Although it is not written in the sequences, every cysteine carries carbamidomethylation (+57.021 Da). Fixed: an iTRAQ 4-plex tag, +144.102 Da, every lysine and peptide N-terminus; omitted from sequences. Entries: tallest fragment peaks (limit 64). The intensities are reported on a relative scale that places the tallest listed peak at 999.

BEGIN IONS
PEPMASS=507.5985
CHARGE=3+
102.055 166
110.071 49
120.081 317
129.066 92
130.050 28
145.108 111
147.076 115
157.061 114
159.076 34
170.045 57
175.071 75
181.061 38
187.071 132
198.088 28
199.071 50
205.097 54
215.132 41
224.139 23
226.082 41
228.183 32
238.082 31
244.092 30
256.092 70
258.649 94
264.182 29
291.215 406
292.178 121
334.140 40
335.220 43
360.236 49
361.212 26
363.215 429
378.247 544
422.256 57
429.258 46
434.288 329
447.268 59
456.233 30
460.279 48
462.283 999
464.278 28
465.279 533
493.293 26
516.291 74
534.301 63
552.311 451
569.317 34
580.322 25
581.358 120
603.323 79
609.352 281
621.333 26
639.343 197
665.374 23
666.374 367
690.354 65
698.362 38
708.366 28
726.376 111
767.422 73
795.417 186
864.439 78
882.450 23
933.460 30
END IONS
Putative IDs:
  FAVFGESSSSSK (99%)
Modifications: only the fixed ones | Elemental formula: C62[13C]6H105N15[15N]2O22 | Precursor mass error: -1.7 ppm | Share of listed intensity explained: 84% | Protein's organism: Mus musculus | Observed mass: 1519.774 Da | Residues whose order the peaks leave open: none
What each peak is: 102.055 E immonium, 120.081 F immonium, 145.108 whole tag, 147.076 int. SS-CO, 157.061 int. SS-H2O, 159.076 int. GE-CO, 175.071 int. SS, 187.071 int. GE, 205.097 int. FG, 224.139 y3-H2O²⁺, 264.182 a1, 291.215 y1, 292.178 b1, 334.140 int. FGE, 335.220 a2, 360.236 y2-H2O, 363.215 b2, 378.247 y2, 434.288 a3, 447.268 y3-H2O, 462.283 b3, 465.279 y3, 534.301 y4-H2O, 552.311 y4, 581.358 a4, 609.352 b4, 621.333 y5-H2O, 639.343 y5, 666.374 b5, 708.366 y6-H2O, 726.376 y6, 767.422 a6, 795.417 b6, 864.439 b7-H2O, 882.450 b7

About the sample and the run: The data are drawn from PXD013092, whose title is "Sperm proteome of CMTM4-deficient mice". In terms of species, the sample is from Mus musculus. Sample details: material: sperm; itraq mix: Cmtm4 knockout and wild type. For digestion, trypsin was used. For these measurements the instrument was Q Exactive.